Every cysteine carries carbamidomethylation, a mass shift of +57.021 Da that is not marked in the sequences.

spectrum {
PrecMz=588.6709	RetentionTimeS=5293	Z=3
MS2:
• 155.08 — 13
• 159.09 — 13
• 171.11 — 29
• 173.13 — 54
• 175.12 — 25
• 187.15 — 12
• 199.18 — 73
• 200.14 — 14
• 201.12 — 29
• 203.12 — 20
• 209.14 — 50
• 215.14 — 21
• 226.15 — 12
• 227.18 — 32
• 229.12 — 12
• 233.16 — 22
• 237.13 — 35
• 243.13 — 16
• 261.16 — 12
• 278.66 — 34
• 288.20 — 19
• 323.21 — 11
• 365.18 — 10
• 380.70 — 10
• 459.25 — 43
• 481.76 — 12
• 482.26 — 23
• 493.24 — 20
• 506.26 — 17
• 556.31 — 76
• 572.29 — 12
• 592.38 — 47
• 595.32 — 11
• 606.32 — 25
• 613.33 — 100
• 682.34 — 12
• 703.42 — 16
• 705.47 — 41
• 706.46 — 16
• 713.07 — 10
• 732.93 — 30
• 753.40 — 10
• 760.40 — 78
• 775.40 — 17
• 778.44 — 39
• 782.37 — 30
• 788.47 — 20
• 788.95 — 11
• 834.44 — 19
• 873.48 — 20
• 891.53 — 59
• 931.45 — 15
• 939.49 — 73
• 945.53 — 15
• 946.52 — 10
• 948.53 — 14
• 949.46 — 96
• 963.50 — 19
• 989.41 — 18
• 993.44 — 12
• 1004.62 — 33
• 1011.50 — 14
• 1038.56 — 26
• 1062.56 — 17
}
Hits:
  GIEPPKGVLLFGPPGTGK - probable
Cleavages seen: 8 of 17
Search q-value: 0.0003
Residues whose order the peaks leave open: G1-I2, P4-V8, P14-K18
Annotation:
y5	459.25
y6	556.31
y6 2+	278.66
y7	613.33
y8	760.40
y8 2+	380.70
y9	873.48
y15 2+	732.93
b2	171.11
b8	778.44
b9	891.53
b10	1004.62
y7-H2O	595.32
internal PPK	323.21
internal PPKGVL	592.38

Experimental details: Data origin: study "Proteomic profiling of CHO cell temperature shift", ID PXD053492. Organism of origin: Cricetulus griseus. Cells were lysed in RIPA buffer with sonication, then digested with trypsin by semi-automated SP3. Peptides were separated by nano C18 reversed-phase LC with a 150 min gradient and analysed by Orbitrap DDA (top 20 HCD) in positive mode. Experimental condition: strain: CHO-K1 (monoclonal antibody producing); material: cells; medium: SFM-II; treatment: 37 °C (no shift). Proteolytic enzyme: trypsin. Tandem mass spectra were obtained on Orbitrap Eclipse by means of HCD fragmentation.